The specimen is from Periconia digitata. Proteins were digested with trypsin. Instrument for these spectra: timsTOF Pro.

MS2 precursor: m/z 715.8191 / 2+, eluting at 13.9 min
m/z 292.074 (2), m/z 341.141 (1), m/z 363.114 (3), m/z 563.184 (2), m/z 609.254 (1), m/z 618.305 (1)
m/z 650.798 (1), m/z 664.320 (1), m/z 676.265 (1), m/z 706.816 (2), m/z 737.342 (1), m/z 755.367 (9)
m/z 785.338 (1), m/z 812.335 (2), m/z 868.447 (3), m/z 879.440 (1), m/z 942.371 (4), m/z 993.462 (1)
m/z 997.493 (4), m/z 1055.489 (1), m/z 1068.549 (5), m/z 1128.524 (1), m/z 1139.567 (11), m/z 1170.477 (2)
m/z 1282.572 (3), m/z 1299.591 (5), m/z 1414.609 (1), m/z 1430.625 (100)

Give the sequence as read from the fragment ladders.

For precursor m/z 715.8191 and charge 2+: neutral mass 1429.624 Da.

y ions: C-terminus first, starting mass water plus a proton (19.018):
y ion 618.305: +599.287 = residues not identified by this step
y ion 755.367: +137.062 = H
y ion 868.447: +113.080 = L/I
y ion 997.493: +129.046 = E
y ion 1068.549: +71.056 = A
y ion 1139.567: +71.018 = A
y ion 1299.591: +160.024 = C(+57.02)
Interval from the last y ion to the full peptide (MH+): 131.04 = M

b series, read from the N-terminus, beginning at a proton (1.007):
b2 292.074: +291.067 = a gap, perhaps C(+57.02) + M
b3 363.114: +71.040 = A
b5 563.184: +200.070 = a gap, perhaps A + E
b6 676.265: +113.081 = L/I
b8 942.371: +266.106 = a gap, perhaps E + H
b10 1170.477: +228.106 = a gap, perhaps D + L/I, or E + V, or M + P
From the last b ion up to MH+ less water: 242.14 = a gap, perhaps E + L/I, or K + N

Joining the ladders at b 942.371 and y 618.305: 129.04 = E

So far the sequence reads MC(cam)AAELHE(228.106 Da)(242.14 Da), with masses in place of the unread parts. L = Leu or Ile.

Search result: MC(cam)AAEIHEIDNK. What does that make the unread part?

ID weighs 228.111, for the gap of 228.106.
NK weighs 242.138, for the gap of 242.14.
The whole peptide comes to 1429.633 Da, against 1429.624 measured.

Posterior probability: 0.99
Labelled peaks:
618.305	y5+
755.367	y6+
868.447	y7+
997.493	y8+
1068.549	y9+
1139.567	y10+
1299.591	y11+
292.074	b2+
363.114	b3+
563.184	b5+
676.265	b6+
942.371	b8+
1170.477	b10+
737.342	y6-H2O+
1282.572	y11-NH3+
706.816	precursor-H2O++
1430.625	precursor+